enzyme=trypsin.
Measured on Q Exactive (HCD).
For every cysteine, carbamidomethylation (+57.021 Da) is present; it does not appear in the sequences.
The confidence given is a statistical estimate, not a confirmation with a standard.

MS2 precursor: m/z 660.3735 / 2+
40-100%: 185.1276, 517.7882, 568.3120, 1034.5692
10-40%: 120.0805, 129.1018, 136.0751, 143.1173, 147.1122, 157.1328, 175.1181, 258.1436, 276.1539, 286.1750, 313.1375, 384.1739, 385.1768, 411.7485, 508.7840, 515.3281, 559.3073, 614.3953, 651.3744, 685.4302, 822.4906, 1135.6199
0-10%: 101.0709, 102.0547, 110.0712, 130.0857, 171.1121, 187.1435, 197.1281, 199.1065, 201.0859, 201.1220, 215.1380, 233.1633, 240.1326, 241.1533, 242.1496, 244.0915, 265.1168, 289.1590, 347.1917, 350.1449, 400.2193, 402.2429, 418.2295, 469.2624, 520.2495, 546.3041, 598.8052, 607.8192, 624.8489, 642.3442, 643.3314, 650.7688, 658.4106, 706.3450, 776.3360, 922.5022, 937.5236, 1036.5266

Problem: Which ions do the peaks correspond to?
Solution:
m/z 175.1181: y1
m/z 289.1590: y2
m/z 402.2429: y3
m/z 515.3281: y4
m/z 614.3953: y5
m/z 685.4302: y6
m/z 822.4906: y7
m/z 411.7485: y7(2+)
m/z 937.5236: y8
m/z 469.2624: y8(2+)
m/z 1034.5692: y9
m/z 517.7882: y9(2+)
m/z 1135.6199: y10
m/z 568.3120: y10(2+)
m/z 624.8489: y11(2+)
m/z 185.1276: b2
m/z 286.1750: b3
m/z 706.3450: b7
m/z 508.7840: y9-H2O(2+)
m/z 559.3073: y10-H2O(2+)
m/z 157.1328: a2
m/z 143.1173: int AV-CO
m/z 171.1121: int AV
m/z 187.1435: int IT-CO
m/z 197.1281: int IT-H2O
m/z 199.1065: int TP
m/z 215.1380: int IT
m/z 350.1449: int PDH
m/z 520.2495: int PDHAV
m/z 110.0712: imm. H

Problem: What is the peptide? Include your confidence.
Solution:
1. AITPDHAVLINR (confidence 0.99)

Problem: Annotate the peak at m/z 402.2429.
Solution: mz=402.2429; ion=y3; description=the last 3 residues (INR), charge 1+

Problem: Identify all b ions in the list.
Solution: b2, b3 and b7.